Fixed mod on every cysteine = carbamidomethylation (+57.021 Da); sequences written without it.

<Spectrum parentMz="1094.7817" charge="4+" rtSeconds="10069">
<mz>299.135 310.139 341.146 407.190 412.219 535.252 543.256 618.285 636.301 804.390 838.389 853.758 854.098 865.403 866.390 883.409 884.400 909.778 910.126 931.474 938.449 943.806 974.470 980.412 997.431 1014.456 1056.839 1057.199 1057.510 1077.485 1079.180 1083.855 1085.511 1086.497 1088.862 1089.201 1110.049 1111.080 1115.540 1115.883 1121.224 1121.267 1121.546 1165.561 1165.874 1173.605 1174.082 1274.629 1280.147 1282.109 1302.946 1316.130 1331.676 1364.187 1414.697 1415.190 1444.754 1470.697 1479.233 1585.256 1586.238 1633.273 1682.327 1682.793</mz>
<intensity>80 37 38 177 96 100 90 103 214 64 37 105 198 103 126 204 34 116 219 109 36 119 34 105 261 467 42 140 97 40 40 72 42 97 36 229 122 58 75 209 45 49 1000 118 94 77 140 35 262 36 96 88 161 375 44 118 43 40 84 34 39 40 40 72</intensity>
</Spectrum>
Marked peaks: y20(2+) at 1110.049, y21(2+) +Q at 1174.082, y23(2+) +PD at 1280.147, y23(3+) at 853.758, y25(2+) +PA at 1364.187, y25(3+) at 909.778, y26(2+) +T at 1414.697, y29(3+) +PN[Deamidated]Q at 1056.839, y30(2+) +P at 1633.273, y30(3+) at 1089.201, y31(3+) +P at 1121.546, b8 at 883.409, b9 +M at 1014.456, y21-NH3(2+) at 1165.561, b8-H2O at 865.403, b8-NH3 at 866.390, b9-NH3 at 997.431, internal PSN at 299.135, internal PPN[Deamidated] at 310.139, internal PN[Deamidated]Q at 341.146, internal PPPN[Deamidated] at 407.190, internal PSNL at 412.219, internal PSNLM at 543.256, y23(3+) iso1 at 854.098, y26(2+) iso1 at 1415.190
Potential peptides:
#1 ENLDPSNLMPPPN[Deamidated]QTPAPDQPFALSTVREESSIPRADSEK 0.30
#2 ENLDPSNLMPPPNQ[Deamidated]TPAPDQPFALSTVREESSIPRADSEK 0.25
Localization is not certain.
Neutral mass: 4375.098 Da

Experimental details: Origin (species): Homo sapiens. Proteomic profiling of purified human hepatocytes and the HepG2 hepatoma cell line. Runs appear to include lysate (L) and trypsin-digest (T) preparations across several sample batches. The proteins underwent trypsin digestion. The data were collected using HCD fragmentation.